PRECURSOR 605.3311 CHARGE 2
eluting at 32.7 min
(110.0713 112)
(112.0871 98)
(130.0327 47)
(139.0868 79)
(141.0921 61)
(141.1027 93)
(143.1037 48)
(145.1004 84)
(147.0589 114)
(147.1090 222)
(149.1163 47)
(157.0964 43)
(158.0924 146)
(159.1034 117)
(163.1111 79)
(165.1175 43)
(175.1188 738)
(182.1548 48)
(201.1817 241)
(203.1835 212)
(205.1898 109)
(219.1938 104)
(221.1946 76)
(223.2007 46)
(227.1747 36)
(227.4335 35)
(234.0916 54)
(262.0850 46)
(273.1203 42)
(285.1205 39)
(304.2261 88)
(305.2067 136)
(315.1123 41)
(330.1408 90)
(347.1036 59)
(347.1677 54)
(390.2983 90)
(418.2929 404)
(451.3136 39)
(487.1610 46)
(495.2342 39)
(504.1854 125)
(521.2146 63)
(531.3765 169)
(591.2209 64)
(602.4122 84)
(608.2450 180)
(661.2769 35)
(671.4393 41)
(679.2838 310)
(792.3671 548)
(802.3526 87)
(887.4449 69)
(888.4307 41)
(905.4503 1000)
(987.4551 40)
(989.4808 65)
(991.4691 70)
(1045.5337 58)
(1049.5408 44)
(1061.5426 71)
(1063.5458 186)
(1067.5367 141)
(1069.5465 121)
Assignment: [iTRAQ8plex]-LLASC[Propionamide]GDR
Estimated confidence: high, 90%
PTMs: an iTRAQ 8-plex tag on the N-terminus and propionamide on C5
Precursor error: -1.1 ppm
Intensity explained: 42%
Bonds covered: 6 of 7
Ions assigned:
  112.0871 R-NH3 immonium
  158.0924 y1-NH3
  175.1188 y1
  273.1203 y2-NH3
  330.1408 y3-NH3
  347.1036 internal C[Propionamide]GD
  347.1677 y3
  390.2983 a1
  418.2929 b1
  504.1854 y4-NH3
  521.2146 y4
  531.3765 b2
  591.2209 y5-NH3
  602.4122 b3
  608.2450 y5
  661.2769 y6-H2O
  671.4393 b4-H2O
  679.2838 y6
  792.3671 y7

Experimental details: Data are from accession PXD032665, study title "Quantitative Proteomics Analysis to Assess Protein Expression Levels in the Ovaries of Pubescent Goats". Origin (species): Capra hircus. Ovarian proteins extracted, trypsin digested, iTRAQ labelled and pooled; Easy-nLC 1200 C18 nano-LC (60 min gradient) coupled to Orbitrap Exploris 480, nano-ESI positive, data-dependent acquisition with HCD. Experimental condition: strain: Anhui white goat; material: ovary; itraq mix: prepubertal and pubertal ovaries. Enzymatic digestion was performed using trypsin.